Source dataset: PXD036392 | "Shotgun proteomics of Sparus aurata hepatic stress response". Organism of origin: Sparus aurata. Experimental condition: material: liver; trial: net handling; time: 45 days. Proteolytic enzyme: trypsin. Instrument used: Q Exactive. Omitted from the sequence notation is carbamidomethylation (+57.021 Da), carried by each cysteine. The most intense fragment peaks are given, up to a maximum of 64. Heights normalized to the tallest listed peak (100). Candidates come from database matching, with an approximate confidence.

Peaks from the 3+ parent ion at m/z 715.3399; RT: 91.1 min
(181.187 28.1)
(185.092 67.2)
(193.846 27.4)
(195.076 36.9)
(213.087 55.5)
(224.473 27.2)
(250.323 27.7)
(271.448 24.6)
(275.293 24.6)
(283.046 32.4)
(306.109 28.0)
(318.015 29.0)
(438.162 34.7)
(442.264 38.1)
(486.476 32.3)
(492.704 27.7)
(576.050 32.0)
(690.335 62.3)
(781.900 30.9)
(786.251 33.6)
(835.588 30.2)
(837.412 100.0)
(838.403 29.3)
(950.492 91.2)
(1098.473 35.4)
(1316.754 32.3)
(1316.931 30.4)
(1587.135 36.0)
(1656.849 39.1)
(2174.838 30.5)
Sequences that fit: {"DPQDQTVCHLLFANQTEK": "about even"}
Identified fragments:
(181.187 28.1) "?"
(185.092 67.2) "a2"
(193.846 27.4) "?"
(195.076 36.9) "b2-H2O"
(213.087 55.5) "b2"
(224.473 27.2) "?"
(250.323 27.7) "?"
(271.448 24.6) "?"
(275.293 24.6) "?"
(283.046 32.4) "?"
(306.109 28.0) "?"
(318.015 29.0) "?"
(438.162 34.7) "b4-H2O"
(442.264 38.1) "?"
(486.476 32.3) "?"
(492.704 27.7) "?"
(576.050 32.0) "?"
(690.335 62.3) "y6"
(781.900 30.9) "?"
(786.251 33.6) "?"
(835.588 30.2) "?"
(837.412 100.0) "y7"
(838.403 29.3) "?"
(950.492 91.2) "y8"
(1098.473 35.4) "?"
(1316.754 32.3) "?"
(1316.931 30.4) "?"
(1587.135 36.0) "?"
(1656.849 39.1) "?"
(2174.838 30.5) "?"